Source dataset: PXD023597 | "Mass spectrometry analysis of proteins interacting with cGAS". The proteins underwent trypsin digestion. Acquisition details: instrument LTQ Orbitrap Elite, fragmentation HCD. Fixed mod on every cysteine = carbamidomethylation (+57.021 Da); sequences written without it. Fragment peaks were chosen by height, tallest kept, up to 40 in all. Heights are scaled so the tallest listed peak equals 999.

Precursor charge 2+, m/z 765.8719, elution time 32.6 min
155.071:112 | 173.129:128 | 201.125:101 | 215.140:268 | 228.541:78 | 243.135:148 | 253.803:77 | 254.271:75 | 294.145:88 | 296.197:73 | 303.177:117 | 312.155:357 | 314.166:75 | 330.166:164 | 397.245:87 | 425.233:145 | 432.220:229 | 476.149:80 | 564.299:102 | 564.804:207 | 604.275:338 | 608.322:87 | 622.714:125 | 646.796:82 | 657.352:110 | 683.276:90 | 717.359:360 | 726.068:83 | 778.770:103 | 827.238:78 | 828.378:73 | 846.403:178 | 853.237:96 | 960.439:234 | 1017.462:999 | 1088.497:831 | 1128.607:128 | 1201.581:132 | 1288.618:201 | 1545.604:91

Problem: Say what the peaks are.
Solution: LS-28 internal 173.13, LS internal 201.13, a2 215.14, b2 243.14, y3 303.18, b3-18 312.16, b3 330.17, y4 432.22, y6 604.28, y7 717.36, y8-18 828.38, y8 846.40, y9 960.44, y10 1017.46, y11 1088.50, y12 1201.58, y13 1288.62

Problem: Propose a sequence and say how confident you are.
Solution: ELSLAGNELGDEGAR
Probability: 99%
Competing matches: -

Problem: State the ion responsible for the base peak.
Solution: The ion y10 gives the peak at m/z 1017.462; it corresponds to the last 10 residues (GNELGDEGAR), charge 1+.

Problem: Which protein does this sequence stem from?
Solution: Ribonuclease inhibitor (RNH1, P13489), residues 288 to 302.